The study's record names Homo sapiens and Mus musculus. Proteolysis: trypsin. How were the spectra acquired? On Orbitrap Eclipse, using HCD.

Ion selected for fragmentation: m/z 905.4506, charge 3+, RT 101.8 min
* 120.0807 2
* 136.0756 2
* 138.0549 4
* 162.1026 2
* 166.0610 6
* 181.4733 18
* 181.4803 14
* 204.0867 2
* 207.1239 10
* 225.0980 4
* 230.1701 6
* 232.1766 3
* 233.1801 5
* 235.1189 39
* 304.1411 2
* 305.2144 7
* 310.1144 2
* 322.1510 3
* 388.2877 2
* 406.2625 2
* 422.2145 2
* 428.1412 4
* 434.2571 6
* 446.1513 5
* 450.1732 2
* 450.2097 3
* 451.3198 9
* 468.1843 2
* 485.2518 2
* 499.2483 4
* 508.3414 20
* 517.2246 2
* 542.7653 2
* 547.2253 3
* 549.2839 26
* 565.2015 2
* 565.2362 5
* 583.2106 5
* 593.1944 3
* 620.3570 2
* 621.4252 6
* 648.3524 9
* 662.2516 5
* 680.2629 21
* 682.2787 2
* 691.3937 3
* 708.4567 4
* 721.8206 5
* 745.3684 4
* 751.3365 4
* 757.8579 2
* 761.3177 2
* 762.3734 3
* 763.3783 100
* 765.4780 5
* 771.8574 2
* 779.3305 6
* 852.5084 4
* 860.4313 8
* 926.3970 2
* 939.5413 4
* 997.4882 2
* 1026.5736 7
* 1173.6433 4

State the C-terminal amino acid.
K = lysine.

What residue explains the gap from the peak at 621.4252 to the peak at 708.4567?
The match is serine (S): gap 87.0315, residue mass 87.0320.

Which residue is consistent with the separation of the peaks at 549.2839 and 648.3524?
The observed gap, 99.0685, agrees with the residue mass of valine (V), 99.0684.

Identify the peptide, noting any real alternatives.
[+304.2071]-EDVDPHSGADDVFSSSGSLGK[+304.2071] (99%)

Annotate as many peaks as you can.
120.0807 is imm F; 207.1239 is internal-PH-CO; 225.0980 is internal-HS; 235.1189 is internal-PH; 304.1411 is internal-PHS-H2O; 305.2144 is cleaved tag; 322.1510 is internal-PHS; 406.2625 is a1+; 434.2571 is b1+; 450.2097 is internal-PHSGA; 451.3198 is y1+; 499.2483 is b6++; 508.3414 is y2+; 542.7653 is b7++; 549.2839 is b2+; 565.2362 is internal-PHSGAD; 620.3570 is a3+; 621.4252 is y3+; 648.3524 is b3+; 708.4567 is y4+; 721.8206 is b11++; 745.3684 is b4-H2O+; 763.3783 is b4+; 765.4780 is y5+; 852.5084 is y6+; 860.4313 is b5+; 939.5413 is y7+; 997.4882 is b6+; 1026.5736 is y8+; 1173.6433 is y9+

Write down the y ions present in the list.
y1, y2, y3, y4, y5, y6, y7, y8 and y9.

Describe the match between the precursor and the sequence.
Expected m/z 905.4515; deviation -1.0 ppm.